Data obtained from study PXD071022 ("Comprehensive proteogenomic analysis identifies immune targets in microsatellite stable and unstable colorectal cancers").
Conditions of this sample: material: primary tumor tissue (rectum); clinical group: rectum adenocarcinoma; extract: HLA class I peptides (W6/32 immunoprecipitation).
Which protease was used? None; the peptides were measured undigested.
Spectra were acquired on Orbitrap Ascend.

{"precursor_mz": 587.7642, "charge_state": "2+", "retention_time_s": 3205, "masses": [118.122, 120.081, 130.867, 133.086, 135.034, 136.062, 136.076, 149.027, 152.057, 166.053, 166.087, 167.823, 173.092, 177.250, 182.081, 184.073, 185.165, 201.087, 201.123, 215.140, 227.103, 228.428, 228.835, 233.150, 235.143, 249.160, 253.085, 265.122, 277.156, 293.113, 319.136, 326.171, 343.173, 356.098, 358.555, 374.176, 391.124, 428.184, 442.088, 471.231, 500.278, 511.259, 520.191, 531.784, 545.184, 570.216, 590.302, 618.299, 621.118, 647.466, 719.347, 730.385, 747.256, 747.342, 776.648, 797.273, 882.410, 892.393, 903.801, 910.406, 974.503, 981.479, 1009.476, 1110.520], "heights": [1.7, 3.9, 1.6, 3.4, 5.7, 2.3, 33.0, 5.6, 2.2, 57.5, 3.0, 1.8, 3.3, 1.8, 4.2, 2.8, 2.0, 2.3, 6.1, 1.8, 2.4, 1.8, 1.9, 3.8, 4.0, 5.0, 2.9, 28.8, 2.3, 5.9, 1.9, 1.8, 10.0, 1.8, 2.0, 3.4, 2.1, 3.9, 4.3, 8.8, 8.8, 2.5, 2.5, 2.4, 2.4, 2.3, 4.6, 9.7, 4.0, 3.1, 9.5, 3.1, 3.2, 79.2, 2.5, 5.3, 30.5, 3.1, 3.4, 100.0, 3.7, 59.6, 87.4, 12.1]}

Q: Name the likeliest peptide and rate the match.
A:
1. RADQFEYVM(ox) (99%)

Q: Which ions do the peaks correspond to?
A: 910.41 is b7 | 1009.48 is b8 | 747.34 is b6 | 981.48 is a8 | 166.05 is y1 | 136.08 is imm(Y) | 882.41 is a7 | 265.12 is y2 | 343.17 is b3 | 618.30 is b5 | 719.35 is a6 | 471.23 is b4 | 201.12 is y2-CH4SO | 293.11 is int(EY) | 590.30 is a5 | 120.08 is imm(F) | 428.18 is y3 | 374.18 is b6^2 | 892.39 is b7-H2O